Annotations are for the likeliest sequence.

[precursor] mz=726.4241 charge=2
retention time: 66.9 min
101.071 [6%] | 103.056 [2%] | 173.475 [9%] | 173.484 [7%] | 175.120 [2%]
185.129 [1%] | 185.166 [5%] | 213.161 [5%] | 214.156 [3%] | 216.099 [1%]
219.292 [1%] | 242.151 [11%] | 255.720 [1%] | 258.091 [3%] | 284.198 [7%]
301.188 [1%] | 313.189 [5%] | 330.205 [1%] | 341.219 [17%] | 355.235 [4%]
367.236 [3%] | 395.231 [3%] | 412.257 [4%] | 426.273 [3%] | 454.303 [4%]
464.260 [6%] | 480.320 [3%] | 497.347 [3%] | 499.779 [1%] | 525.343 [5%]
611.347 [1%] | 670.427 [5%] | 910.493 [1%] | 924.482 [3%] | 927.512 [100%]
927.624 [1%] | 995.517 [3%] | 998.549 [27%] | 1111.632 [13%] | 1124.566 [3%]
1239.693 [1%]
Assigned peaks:
101.071: imm Q
175.120: y1
185.129: internal LA
185.166: a2
213.161: b2
214.156: internal LQ-28
242.151: internal LQ
258.091: internal PC[Carbamidomethyl]
313.189: internal QLA
341.219: b3
355.235: internal LQL
426.273: internal LQLA
454.303: b4
464.260: y8(2+)
497.347: a5
499.779: y9(2+)
525.343: b5
611.347: y11-18(2+)
670.427: y6
910.493: y8-17
927.512: y8
998.549: y9
1111.632: y10
1239.693: y11
Leading candidate: VLQLAPC[Carbamidomethyl]PVTVVR, confident, 99%
Bonds covered: 6 of 12
Protein match: Universal stress protein family (DVU_0893, Q72DN6)
Protein's organism: Nitratidesulfovibrio vulgaris
Neutral mass: 1450.834 Da
Order not shown by the fragments: V1-L2, P6-C7, P8-V12

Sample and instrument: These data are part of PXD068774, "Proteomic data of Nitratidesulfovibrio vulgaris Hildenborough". Sample from Nitratidesulfovibrio vulgaris str. Hildenborough. The sample: strain: Hildenborough DSM 644; material: whole cell pellet; treatment: no sulfamethoxazole; dose: 0 µM; medium: hydrogen, acetate, sulfate; time: day 31, late stationary phase; extract: tryptic digest of crude extract. Enzymatic digestion was performed using trypsin. Instrument: Orbitrap Fusion (fragmentation by HCD).